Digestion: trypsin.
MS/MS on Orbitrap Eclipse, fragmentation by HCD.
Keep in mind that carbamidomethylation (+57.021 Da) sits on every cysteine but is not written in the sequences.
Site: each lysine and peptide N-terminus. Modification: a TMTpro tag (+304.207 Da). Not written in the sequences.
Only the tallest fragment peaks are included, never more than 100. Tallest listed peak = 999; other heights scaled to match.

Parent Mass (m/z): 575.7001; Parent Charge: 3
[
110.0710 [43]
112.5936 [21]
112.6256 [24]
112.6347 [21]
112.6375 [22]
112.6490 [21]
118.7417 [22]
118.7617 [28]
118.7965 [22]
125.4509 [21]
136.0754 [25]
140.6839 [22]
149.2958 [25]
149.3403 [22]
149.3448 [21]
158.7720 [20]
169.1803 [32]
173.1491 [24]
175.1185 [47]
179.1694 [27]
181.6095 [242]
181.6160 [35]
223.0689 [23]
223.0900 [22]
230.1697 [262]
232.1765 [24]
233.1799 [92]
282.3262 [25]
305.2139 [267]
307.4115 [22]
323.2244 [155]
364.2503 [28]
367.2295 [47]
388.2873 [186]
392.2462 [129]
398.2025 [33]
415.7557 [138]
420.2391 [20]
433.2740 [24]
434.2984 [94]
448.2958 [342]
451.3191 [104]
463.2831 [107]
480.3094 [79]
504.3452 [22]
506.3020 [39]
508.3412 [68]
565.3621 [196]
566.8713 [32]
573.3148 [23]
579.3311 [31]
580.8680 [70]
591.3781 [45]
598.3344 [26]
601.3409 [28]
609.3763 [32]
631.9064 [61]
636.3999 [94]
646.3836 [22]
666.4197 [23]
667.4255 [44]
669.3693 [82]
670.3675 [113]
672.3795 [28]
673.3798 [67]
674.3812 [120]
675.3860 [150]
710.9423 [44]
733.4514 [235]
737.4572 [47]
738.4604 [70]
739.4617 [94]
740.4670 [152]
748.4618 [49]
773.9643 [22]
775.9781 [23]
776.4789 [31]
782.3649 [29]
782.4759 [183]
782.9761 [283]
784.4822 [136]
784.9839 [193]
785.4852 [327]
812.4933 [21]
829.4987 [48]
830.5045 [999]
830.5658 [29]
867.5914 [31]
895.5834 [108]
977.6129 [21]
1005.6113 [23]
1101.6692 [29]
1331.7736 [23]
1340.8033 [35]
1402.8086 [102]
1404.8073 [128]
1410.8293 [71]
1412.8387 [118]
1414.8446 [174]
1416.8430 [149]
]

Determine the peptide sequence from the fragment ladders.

Precursor neutral mass is 1724.078 Da (m/z 575.7001, charge state 3+).

y-ion ladder, read starting at the C-terminus, from H2O plus a proton (19.018):
y1 451.3191: +432.3013 = K(+304.21)
y2 508.3412: +57.0221 = G
y3 565.3621: +57.0209 = G
y4 636.3999: +71.0378 = A
y5 733.4514: +97.0515 = P
y6 830.5045: +97.0531 = P
How far from the last y ion to MH+? 894.58 = residues not identified by this step

Here is the b series, read from the N-terminus and starting from a proton (1.007):
b1 392.2462: +391.2389 = S with the terminal +304.21
b2 463.2831: +71.0369 = A
b3 895.5834: +432.3003 = K(+304.21)

With a calculated mass of 1724.077 Da, SAKPPAGGK is the matched peptide.

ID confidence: 99%
Peak assignments:
305.2139 tag ion
364.2503 a1
367.2295 y5++
392.2462 b1
415.7557 y6++
448.2958 b3++
451.3191 y1
463.2831 b2
508.3412 y2
565.3621 y3
580.8680 b6++
609.3763 b7++
631.9064 y7++
636.3999 y4
667.4255 y8++
733.4514 y5
830.5045 y6
867.5914 a3
895.5834 b3